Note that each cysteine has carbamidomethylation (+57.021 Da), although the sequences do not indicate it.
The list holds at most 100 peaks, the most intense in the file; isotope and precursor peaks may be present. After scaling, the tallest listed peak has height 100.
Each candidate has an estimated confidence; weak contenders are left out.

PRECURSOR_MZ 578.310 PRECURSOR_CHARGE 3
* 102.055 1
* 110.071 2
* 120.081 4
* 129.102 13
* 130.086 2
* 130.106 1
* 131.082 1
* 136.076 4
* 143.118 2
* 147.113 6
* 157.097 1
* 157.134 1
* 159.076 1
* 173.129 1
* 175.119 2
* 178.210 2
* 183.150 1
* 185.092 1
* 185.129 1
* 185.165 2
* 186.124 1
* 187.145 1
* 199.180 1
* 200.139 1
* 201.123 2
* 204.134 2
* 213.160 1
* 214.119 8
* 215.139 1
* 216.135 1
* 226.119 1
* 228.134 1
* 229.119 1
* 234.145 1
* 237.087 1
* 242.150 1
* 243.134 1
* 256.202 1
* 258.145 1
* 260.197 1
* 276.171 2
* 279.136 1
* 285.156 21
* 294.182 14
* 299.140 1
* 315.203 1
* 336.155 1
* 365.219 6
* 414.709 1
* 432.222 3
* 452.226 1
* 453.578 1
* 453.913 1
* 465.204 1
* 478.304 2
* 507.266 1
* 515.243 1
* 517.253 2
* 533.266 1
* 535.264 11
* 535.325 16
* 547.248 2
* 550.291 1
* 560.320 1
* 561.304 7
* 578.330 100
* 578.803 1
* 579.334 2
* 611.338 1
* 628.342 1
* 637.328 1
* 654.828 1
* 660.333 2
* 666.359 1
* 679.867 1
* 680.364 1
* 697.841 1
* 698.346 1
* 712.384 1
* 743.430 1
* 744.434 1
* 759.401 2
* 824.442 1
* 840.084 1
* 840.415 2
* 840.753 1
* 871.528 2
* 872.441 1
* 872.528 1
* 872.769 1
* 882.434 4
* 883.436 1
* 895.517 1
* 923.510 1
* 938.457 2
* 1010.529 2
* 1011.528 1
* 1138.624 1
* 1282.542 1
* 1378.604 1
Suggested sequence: unknown

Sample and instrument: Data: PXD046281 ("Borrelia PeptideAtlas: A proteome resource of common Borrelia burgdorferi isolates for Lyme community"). Source species: Borreliella burgdorferi. The sample: run type: fraction series; strain: B31-5A4; extract: total proteome, high pH reversed-phase fractionation; fraction: fraction 13.